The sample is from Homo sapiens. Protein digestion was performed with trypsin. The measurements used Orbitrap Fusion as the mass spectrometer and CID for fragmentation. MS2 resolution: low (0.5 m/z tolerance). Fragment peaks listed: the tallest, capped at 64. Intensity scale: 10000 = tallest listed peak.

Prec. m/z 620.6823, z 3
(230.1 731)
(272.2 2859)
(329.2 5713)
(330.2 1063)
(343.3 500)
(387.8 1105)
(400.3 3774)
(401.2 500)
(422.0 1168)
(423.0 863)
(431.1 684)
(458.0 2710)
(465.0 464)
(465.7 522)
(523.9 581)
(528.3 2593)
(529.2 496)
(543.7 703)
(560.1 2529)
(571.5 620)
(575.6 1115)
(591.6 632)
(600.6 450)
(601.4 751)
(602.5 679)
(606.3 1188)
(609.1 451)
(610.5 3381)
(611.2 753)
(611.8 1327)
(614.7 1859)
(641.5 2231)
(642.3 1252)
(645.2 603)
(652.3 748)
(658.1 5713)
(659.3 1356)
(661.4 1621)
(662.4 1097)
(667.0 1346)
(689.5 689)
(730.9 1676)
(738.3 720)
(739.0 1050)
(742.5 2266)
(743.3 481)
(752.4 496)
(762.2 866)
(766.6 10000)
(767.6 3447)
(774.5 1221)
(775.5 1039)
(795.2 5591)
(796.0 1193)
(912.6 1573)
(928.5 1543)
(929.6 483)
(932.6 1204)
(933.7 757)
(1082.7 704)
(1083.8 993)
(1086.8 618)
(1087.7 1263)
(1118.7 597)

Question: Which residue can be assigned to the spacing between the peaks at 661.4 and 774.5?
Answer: The spacing comes out at 113.1. That corresponds to leucine or isoleucine (L/I), residue mass 113.1.

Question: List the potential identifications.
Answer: (tmt)-AFNVISAWTLQAGPR (99%)

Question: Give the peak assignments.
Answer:
y2+: 272.2
y3+: 329.2
y4+: 400.3
y5+: 528.3
y6+: 641.5
y7+: 742.5
y8+: 928.5
y8++: 465.0
y11++: 600.6
b4+: 661.4
b5+: 774.5
b5++: 387.8
b7+: 932.6
b8+: 1118.7
b8++: 560.1
b9++: 610.5
b10++: 667.0
b11++: 730.9
b12++: 766.6
b13++: 795.2
b7-H2O++: 458.0
b9-H2O++: 601.4
b10-H2O++: 658.1
y4+ M+1: 401.2
y5+ M+1: 529.2
y7+ M+1: 743.3
y8+ M+1: 929.6
b7+ M+1: 933.7

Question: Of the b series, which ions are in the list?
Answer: b4, b5, b7, b8, b9, b10, b11, b12 and b13.

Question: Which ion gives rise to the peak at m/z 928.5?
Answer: The peak at m/z 928.5 is y8+: the last 8 residues (WTLQAGPR), charge 1+.